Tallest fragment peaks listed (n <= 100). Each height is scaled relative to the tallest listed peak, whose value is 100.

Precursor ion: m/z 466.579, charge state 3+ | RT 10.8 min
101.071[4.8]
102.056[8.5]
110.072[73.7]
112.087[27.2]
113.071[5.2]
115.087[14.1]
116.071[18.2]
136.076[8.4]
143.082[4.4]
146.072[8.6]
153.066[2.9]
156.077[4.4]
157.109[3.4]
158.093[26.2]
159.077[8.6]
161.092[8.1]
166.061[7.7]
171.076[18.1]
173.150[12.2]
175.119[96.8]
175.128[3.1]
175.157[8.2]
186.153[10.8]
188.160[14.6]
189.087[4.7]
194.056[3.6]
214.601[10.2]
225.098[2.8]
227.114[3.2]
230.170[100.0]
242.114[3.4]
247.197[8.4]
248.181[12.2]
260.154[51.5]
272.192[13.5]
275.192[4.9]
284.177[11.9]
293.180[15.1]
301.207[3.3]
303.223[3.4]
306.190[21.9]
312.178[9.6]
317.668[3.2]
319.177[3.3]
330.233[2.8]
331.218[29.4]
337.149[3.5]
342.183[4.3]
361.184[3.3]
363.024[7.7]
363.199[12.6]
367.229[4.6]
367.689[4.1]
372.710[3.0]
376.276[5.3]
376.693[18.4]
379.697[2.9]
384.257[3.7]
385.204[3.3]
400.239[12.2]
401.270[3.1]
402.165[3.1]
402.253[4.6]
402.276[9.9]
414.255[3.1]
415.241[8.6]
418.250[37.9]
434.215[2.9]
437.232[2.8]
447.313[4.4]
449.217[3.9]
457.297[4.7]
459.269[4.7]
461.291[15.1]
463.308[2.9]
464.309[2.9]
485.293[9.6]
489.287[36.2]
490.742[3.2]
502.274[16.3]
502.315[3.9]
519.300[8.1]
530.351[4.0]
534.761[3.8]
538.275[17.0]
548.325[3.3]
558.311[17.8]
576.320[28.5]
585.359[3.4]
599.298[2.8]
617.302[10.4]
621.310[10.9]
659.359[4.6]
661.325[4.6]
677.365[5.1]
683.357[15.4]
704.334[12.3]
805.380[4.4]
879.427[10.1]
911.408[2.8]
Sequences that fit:
1. (tmt)-TSASTSDSTRR | almost certain, 99%
Mods: a TMT 6/10/11-plex tag on the N-terminus | Elemental formula: C51[13C]4H97N18[15N]O23 | Cleavages seen: 8 of 10 | Protein: NEDD8-conjugating enzyme UBE2F (Ube2f, Q9CY34) | Organism: Mus musculus | Precursor neutral mass: 1396.715 Da
Peak labels: 175.119: y1 | 519.300: y4 | 260.154: y4++ | 317.668: y5++ | 361.184: y6++ | 490.742: y9++ | 331.218: b1 | 418.250: b2 | 489.287: b3 | 576.320: b4 | 677.365: b5 | 879.427: b7 | 157.109: y1-H2O | 158.093: y1-NH3 | 414.255: y3-H2O | 415.241: y3-NH3 | 502.274: y4-NH3 | 617.302: y5-NH3 | 704.334: y6-NH3 | 805.380: y7-NH3 | 400.239: b2-H2O | 558.311: b4-H2O | 659.359: b5-H2O | 303.223: a1 | 461.291: a3 | 548.325: a4 | 112.087: imm(R-NH3) | 230.170: tag ion

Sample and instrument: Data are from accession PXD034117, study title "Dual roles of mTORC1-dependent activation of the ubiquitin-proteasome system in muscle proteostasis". Sample: Mus musculus. Sample conditions: material: skeletal muscle. Peptides were generated by digestion with trypsin. Analysis was carried out on Q Exactive HF.